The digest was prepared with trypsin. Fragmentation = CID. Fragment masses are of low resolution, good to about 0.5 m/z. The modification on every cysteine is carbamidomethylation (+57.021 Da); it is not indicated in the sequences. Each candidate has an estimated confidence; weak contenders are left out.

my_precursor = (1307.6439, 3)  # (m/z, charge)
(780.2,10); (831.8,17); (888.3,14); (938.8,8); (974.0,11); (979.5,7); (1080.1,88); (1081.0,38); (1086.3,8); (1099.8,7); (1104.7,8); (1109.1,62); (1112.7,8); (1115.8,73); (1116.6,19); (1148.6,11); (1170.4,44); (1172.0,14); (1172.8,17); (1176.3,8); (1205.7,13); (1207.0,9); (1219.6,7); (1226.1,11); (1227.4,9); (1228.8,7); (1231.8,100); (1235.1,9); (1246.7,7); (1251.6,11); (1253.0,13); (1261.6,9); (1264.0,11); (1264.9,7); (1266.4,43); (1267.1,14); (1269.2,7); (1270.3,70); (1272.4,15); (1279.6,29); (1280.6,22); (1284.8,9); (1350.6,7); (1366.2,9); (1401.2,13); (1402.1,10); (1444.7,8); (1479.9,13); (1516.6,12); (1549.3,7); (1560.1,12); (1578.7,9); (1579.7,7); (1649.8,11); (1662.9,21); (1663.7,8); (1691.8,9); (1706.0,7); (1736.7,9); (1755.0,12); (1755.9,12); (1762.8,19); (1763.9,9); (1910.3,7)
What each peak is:
  888.3 y16++
  938.8 y17++
  974.0 y18++
  1080.1 y20++
  1115.8 y21++
  1172.0 y22++
  1228.8 y23++
  1401.2 y27++
  1444.7 y28++
  1479.9 y29++
  1662.9 y33++
  1109.1 y33+++
  1755.0 y35++
  1231.8 y37+++
  1270.3 y38+++
  1279.6 b14
  1578.7 b17
  1691.8 b18
  1762.8 b19
  1736.7 b36++
  1219.6 y23-H2O++
  1261.6 b14-H2O
  1205.7 b26-H2O++
  1251.6 a14
  1170.4 y35+++ or b25-H2O++
  1264.0 y24++ or y38-H2O+++
  1280.6 b14 13C
  1579.7 b17 13C
  1763.9 b19 13C
Call: [Acetyl]-ADPSPSPPTAASASDALLAPDATLPAAAPDLDKEFGFQR
Assignment confidence: 90%
Modified residues: acetylation on the N-terminus
Formula: C173H266N44O60
Calculated monoisotopic mass: 3919.9116 Da
Mass error: -0.4 ppm
Matched intensity: 64%
Neutral mass: 3919.910 Da
Order not shown by the fragments: P3-S4, P5-S6, P7-A10, A13-S14, D15-A16, P20-D21, L24-G36, F37-R39